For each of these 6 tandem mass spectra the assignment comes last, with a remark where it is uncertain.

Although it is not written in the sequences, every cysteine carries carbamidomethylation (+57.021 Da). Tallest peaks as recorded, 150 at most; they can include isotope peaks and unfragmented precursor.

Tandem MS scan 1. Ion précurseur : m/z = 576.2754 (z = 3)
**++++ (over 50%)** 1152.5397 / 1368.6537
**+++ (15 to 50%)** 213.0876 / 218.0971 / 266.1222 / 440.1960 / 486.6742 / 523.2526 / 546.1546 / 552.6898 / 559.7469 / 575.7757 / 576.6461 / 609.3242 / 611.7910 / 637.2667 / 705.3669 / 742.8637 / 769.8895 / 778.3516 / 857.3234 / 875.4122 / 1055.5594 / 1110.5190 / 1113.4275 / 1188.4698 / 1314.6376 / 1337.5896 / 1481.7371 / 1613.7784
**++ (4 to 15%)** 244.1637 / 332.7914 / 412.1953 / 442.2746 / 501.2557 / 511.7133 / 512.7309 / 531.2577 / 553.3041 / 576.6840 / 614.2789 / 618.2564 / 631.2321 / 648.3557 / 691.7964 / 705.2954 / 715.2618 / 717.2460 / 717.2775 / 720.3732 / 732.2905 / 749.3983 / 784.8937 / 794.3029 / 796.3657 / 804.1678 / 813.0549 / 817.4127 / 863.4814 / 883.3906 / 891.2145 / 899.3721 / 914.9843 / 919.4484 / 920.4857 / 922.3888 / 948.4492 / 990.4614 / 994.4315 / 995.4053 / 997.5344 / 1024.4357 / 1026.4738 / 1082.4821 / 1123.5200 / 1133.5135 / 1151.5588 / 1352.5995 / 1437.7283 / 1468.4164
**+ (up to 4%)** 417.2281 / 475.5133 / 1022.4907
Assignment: no confident match

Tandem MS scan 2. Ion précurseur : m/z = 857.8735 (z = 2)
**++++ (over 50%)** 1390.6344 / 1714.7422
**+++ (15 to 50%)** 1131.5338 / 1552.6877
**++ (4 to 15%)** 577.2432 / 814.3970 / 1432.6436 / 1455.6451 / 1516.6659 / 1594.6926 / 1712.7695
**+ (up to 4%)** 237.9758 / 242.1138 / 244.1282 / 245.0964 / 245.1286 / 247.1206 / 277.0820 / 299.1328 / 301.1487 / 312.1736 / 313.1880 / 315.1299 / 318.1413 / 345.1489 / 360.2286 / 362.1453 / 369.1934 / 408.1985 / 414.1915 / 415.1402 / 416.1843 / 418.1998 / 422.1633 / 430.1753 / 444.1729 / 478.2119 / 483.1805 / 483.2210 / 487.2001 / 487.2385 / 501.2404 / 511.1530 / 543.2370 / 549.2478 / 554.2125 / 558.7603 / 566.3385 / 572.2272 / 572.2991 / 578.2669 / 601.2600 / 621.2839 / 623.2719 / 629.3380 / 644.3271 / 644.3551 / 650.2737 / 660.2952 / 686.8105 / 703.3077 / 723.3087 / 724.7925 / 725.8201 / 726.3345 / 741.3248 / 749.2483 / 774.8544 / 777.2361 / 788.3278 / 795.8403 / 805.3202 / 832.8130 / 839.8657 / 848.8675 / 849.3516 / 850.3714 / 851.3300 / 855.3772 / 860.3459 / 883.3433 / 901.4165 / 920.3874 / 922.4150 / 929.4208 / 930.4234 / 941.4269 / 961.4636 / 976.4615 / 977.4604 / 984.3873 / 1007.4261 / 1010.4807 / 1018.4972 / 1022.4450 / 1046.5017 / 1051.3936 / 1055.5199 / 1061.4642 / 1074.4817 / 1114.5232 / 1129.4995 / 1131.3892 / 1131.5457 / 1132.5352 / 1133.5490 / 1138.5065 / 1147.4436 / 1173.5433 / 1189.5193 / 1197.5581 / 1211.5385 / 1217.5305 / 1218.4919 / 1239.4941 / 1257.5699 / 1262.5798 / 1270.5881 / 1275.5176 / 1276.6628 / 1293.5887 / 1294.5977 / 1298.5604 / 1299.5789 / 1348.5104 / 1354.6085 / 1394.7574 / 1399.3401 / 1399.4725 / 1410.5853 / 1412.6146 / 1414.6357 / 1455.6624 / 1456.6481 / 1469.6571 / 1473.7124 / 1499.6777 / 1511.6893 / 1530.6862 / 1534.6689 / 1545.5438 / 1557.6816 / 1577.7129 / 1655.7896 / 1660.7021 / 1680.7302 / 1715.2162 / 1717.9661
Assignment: unidentified

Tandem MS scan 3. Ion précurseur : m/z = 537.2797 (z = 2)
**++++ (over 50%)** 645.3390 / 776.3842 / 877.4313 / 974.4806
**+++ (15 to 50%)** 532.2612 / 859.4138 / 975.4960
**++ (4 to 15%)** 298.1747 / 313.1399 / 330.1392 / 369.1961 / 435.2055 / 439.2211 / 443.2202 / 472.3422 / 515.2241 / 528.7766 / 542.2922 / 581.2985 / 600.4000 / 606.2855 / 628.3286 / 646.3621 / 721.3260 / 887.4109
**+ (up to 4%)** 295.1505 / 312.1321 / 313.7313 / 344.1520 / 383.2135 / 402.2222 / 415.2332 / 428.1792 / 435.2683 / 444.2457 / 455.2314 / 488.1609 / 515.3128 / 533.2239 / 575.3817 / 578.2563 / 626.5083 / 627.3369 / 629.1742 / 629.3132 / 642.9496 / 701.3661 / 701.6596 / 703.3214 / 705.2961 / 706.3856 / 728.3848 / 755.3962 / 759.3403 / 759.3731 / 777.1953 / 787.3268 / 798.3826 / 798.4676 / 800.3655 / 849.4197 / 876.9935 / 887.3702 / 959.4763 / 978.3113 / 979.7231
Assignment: no reliable match

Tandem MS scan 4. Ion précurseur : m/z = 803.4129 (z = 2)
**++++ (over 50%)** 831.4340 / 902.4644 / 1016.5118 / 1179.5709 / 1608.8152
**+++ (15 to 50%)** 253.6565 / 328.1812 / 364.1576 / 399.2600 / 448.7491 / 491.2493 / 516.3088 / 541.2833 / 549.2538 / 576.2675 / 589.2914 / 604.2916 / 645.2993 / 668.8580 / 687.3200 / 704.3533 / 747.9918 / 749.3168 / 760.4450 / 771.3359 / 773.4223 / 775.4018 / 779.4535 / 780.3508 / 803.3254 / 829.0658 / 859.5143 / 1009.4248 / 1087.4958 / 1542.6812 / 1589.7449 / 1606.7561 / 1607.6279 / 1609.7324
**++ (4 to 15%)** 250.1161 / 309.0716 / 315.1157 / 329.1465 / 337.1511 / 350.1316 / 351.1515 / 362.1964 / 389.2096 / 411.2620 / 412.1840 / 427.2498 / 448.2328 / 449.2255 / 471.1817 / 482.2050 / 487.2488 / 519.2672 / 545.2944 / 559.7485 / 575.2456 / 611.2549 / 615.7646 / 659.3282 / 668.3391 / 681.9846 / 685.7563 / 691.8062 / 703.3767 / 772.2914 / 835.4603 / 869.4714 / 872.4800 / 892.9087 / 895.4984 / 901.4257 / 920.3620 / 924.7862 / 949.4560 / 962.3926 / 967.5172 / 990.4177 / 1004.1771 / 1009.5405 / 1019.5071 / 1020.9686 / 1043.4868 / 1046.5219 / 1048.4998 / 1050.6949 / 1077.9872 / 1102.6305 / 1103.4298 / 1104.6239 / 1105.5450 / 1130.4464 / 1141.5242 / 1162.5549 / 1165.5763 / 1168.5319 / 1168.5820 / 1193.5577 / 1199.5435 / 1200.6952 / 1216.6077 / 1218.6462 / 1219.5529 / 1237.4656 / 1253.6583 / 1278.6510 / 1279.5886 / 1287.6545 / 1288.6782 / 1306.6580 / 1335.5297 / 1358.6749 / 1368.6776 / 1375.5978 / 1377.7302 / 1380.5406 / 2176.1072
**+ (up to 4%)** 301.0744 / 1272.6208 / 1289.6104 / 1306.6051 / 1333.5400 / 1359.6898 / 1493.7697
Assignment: unidentified

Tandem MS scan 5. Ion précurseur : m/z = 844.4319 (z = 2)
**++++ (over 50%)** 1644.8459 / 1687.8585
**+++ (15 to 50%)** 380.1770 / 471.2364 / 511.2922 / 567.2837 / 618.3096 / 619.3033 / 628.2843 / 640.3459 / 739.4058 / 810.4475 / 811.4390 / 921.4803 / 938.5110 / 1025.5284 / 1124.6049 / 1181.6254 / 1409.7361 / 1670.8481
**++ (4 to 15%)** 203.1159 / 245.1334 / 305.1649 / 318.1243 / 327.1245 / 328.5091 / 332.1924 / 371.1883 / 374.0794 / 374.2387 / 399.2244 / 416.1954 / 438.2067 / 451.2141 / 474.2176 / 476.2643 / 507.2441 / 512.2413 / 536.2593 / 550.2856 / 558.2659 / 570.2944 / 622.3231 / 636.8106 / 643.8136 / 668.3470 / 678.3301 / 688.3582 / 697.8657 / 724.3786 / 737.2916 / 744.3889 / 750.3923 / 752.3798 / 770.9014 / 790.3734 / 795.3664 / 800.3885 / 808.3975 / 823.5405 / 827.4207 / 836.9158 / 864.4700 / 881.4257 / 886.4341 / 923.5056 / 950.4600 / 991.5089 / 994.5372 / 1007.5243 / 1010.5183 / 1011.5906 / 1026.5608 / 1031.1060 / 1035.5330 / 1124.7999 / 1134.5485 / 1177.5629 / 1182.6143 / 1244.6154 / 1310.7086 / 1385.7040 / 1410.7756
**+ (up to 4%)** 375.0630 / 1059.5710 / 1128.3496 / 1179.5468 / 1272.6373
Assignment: none found

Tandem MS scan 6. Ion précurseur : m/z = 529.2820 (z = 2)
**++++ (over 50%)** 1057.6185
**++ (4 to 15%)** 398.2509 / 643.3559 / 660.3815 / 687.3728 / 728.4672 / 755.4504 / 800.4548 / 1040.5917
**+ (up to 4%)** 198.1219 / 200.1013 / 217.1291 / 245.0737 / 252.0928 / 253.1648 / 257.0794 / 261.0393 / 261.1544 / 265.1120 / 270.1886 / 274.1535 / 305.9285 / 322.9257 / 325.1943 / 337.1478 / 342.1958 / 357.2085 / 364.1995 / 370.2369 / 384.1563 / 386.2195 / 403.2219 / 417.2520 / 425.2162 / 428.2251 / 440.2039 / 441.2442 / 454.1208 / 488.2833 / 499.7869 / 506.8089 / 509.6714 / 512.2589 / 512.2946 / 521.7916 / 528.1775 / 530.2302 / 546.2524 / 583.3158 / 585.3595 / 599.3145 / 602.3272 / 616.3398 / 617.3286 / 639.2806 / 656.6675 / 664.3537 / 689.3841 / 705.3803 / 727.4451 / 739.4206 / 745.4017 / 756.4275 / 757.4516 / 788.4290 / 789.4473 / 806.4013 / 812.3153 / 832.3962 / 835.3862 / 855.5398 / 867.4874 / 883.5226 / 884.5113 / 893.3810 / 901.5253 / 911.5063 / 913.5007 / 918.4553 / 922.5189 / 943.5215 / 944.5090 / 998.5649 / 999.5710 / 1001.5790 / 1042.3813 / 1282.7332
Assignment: EQLAQAELR
Reliability: 80%
Explained peaks:
y3: 417.2520
y4: 488.2833
y5-NH3: 599.3145
y5: 616.3398
y6: 687.3728
y7: 800.4548
y8-NH3: 911.5063

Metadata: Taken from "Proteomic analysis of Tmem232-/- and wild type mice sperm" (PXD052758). The sample is from Mus musculus. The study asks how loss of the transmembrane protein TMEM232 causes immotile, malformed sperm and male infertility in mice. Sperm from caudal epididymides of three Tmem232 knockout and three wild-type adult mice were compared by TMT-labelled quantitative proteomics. Cleavage enzyme: trypsin. Run on timsTOF Pro. Fragment peaks have been charge-reduced to 1+ wherever their charge could be determined.